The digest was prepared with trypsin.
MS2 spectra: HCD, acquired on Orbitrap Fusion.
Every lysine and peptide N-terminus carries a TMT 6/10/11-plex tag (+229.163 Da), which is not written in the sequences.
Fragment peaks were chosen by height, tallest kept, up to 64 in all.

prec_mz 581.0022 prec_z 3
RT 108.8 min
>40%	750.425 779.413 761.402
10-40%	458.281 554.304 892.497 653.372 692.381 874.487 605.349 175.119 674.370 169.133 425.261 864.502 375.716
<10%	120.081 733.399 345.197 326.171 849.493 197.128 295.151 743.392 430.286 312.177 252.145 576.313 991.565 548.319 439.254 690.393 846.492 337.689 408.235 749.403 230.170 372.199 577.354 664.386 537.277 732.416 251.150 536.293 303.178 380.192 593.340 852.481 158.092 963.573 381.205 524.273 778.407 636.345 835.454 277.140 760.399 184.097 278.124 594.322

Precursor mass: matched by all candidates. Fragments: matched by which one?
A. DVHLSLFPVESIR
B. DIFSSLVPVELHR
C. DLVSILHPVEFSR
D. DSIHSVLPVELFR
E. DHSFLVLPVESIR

Option: B; peptide: DIFSSLVPVELHR. b and y ions with a match: 2 for A, 15 for B, 3 for C, 2 for D and 2 for E.

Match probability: 99%
Ion assignments: 120.081 = immonium F | 158.092 = y(1)-NH3 | 169.133 = internal VP-CO | 175.119 = y(1) | 197.128 = internal VP | 230.170 = cleaved tag | 251.150 = internal LH | 295.151 = y(2)-NH3 | 312.177 = y(2) | 326.171 = internal PVE | 345.197 = b(1) | 375.716 = y(6)²⁺ | 380.192 = internal ELH | 408.235 = y(3)-NH3 | 425.261 = y(3) | 430.286 = a(2) | 439.254 = internal PVEL | 458.281 = b(2) | 536.293 = y(4)-H2O | 537.277 = y(4)-NH3 | 554.304 = y(4) | 576.313 = internal PVELH | 577.354 = a(3) | 605.349 = b(3) | 636.345 = y(5)-NH3 | 653.372 = y(5) | 664.386 = a(4) | 674.370 = b(4)-H2O | 690.393 = y(12)-NH3²⁺ | 692.381 = b(4) | 732.416 = y(6)-H2O | 733.399 = y(6)-NH3 | 750.425 = y(6) | 761.402 = b(5)-H2O | 779.413 = b(5) | 849.493 = y(7) | 864.502 = a(6) | 874.487 = b(6)-H2O | 892.497 = b(6) | 963.573 = a(7) | 991.565 = b(7)